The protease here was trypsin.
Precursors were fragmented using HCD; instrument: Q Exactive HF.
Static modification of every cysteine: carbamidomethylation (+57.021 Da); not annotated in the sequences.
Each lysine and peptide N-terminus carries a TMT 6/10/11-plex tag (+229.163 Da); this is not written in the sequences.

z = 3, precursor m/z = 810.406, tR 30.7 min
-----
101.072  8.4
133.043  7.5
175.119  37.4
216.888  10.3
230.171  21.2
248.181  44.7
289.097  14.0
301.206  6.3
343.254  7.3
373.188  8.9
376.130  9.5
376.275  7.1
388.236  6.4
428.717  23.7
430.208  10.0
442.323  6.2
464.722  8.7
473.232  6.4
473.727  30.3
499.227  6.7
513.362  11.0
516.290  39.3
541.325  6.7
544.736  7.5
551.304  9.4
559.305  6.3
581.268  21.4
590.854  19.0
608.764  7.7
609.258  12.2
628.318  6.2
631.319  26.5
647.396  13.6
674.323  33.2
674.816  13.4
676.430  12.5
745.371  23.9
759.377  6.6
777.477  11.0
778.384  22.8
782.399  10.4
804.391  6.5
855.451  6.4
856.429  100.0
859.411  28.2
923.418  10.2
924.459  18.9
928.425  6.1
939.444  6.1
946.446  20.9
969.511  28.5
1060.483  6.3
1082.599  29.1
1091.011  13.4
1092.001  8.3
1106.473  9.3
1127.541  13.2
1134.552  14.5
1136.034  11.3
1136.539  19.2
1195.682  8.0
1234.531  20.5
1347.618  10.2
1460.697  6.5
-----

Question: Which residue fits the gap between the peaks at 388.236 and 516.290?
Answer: The spacing comes out at 128.054. That corresponds to glutamine (Q), residue mass 128.059.

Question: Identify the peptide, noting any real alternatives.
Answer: NTNDANSCQIIIPQN(+0.98)QVNR
Chance of being right: 0.95

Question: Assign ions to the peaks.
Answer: 101.072 immonium Q, 133.043 immonium C(cam), 175.119 y1, 230.171 whole tag, 289.097 CQ internal, 376.130 SCQ internal, 388.236 y3, 428.717 y7(2+), 516.290 y4, 559.305 b3, 631.319 y5, 674.323 b4, 745.371 b5, 759.377 y6, 856.429 y7, 859.411 b6, 928.425 b7-H2O, 946.446 b7, 969.511 y8, 1082.599 y9, 1106.473 b8, 1195.682 y10, 1234.531 b9, 1347.618 b10, 1460.697 b11